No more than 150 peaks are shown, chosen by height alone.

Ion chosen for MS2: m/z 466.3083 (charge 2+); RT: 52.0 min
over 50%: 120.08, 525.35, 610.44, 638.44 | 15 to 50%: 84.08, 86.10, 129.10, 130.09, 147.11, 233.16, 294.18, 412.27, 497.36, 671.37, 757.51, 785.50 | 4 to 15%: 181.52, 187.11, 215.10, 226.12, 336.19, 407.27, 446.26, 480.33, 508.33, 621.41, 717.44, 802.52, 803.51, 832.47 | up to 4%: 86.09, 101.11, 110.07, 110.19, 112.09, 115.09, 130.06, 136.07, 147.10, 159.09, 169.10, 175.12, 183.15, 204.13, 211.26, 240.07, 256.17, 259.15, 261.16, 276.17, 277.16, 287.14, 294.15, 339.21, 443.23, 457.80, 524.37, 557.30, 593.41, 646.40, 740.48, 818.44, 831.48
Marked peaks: immonium K-NH3 at 84.08, immonium L/I at 86.10, immonium K at 101.11, immonium R-NH3 at 112.09, immonium F at 120.08, y1-H2O at 129.10, y1-NH3 at 130.09, y1 at 147.11, LF-CO internal at 233.16, LAA internal at 256.17, LF internal at 261.16, y2-H2O at 276.17, y2-NH3 at 277.16, y2 at 294.18, y3 at 407.27, b4 at 412.27, prec-NH3++ at 457.80, a5 at 497.36, b5-NH3 at 508.33, b5 at 525.35, a6 at 610.44, b6-NH3 at 621.41, b6 at 638.44, a7 at 757.51, b7 at 785.50
Ranked matches:
* RLAALLFK [0.95]
Mods: none
Theoretical neutral mass: 930.6015 Da
Precursor mass error: +0.6 ppm
Share of listed intensity explained: 82%
Backbone bonds with an ion: 4 of 7
Stretches of unproven order: R1-A4

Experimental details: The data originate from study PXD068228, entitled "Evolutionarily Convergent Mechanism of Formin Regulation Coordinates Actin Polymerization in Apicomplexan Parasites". Source organism: Toxoplasma gondii ME49. Conditions of this sample: strain: ME49; extract: in-gel tryptic digest. Protease used: trypsin. Spectra were acquired on Orbitrap Eclipse.